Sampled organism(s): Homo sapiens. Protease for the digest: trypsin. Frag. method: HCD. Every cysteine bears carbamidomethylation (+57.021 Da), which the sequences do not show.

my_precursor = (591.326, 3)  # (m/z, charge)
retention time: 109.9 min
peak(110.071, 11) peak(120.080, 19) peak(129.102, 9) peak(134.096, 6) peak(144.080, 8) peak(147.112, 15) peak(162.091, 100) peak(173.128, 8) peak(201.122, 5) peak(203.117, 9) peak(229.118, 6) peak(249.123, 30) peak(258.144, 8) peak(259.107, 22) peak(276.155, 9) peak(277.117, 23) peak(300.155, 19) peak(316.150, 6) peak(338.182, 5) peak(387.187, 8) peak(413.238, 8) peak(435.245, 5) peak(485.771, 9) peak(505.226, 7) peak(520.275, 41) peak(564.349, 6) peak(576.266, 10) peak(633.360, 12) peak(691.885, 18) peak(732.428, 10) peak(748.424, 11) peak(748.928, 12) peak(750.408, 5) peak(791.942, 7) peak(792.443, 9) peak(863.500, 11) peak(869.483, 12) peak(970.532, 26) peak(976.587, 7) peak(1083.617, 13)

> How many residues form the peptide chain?
15 residues.

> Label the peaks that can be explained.
147.112 -> y1, 276.155 -> y2, 520.275 -> y4, 633.360 -> y5, 732.428 -> y6, 869.483 -> y7, 435.245 -> y7++, 970.532 -> y8, 485.771 -> y8++, 1083.617 -> y9, 691.885 -> y12++, 748.424 -> y13++, 791.942 -> y14++, 277.117 -> b2, 505.226 -> b4, 576.266 -> b5, 129.102 -> y1-H2O, 258.144 -> y2-H2O, 259.107 -> b2-H2O, 162.091 -> a1, 249.123 -> a2, 173.128 -> internal-SL-CO, 201.122 -> internal-SL, 229.118 -> internal-LD, 300.155 -> internal-LDA, 316.150 -> internal-SLD, 338.182 -> internal-THV, 387.187 -> internal-SLDA, 413.238 -> internal-LDAL, 110.071 -> imm. H, 120.080 -> imm. F, 748.928 -> y13++ M+1, 792.443 -> y14++ M+1

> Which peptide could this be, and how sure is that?
- [Acetyl]-FSLDALITHVLPFEK (near certain, 99%)

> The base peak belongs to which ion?
m/z 162.091 is a1: the first residue (F), charge 1+, minus CO.

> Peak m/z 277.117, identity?
Identity of m/z 277.117: b2 - the first 2 residues (FS), charge 1+.

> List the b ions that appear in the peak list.
b2, b4 and b5.

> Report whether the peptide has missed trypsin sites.
Missed cleavages: none.